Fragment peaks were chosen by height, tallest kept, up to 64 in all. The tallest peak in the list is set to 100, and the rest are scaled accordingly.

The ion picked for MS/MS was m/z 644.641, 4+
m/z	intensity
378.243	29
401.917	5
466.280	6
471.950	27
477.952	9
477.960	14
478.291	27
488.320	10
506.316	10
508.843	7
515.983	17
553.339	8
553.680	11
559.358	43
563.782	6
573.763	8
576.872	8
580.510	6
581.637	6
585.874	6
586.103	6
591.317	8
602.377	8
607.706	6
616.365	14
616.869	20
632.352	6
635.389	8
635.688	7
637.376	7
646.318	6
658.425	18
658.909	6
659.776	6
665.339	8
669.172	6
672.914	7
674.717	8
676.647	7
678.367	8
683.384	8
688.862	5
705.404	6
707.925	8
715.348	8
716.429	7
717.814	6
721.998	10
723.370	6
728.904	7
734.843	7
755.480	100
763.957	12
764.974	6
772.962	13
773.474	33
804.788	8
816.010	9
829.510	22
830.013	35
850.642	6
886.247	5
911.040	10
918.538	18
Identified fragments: 378.243 y7^2, 477.952 b13^3, 488.320 y4, 553.339 b15^3, 559.358 y5, 607.706 b16^3, 616.365 b11^2, 616.869 b11^2 isotope, 658.425 y6, 672.914 b12^2, 707.925 b13-NH3^2, 716.429 b13^2, 755.480 y7, 763.957 b14-H2O^2, 772.962 b14^2, 773.474 y21^3, 829.510 b15^2, 830.013 b15^2 isotope, 911.040 b16^2, 918.538 y8
Peptide: TRKLPIKGAEHLSLLYPVAVRTL
Probability: 90%
PTMs: none | Molecular formula: C119H203N33O30 | Protein's organism: Mus musculus | Observed mass: 2574.535 Da | Order not fixed by the main ion series: T1-R2, K3-H11, V20-L23

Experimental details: Species sampled: Mus musculus. The sample: material: liver; extract: endogenous peptide extract. The peptides under study were measured in the absence of a protease digestion step. Which instrument? timsTOF HT.